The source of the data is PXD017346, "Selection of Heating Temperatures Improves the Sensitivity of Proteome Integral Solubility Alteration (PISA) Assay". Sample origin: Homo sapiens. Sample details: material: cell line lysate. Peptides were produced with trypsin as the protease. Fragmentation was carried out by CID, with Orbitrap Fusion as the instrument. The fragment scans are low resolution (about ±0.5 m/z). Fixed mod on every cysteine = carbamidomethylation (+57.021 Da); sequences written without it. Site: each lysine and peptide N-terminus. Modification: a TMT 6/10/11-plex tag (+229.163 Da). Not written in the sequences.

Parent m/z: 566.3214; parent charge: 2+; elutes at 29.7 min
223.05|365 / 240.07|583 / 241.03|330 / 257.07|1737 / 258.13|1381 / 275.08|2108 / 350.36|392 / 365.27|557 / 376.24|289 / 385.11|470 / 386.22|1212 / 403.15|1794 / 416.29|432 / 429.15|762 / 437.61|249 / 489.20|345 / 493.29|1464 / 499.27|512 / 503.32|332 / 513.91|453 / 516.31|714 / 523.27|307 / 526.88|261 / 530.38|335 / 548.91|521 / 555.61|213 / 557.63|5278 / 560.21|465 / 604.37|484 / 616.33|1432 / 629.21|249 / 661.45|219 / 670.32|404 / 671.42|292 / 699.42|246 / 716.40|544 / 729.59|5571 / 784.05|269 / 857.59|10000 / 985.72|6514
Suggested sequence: WSLLQQQ, 99%
Molecular formula: C49[13C]4H83N12[15N]O14
Calculated mass: 1130.6287 Da
Backbone bonds with an ion: 6 of 6
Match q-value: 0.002
Species: Homo sapiens
Cleavage: one end was not made by the enzyme
Fragment annotation: 275.08 (y2), 403.15 (y3), 516.31 (y4), 716.40 (y6), 416.29 (b1), 503.32 (b2), 616.33 (b3), 729.59 (b4), 857.59 (b5), 985.72 (b6), 257.07 (y2-H2O), 386.22 (y3-NH3), 499.27 (y4-NH3), 699.42 (y6-NH3), 557.63 (precursor-H2O²⁺)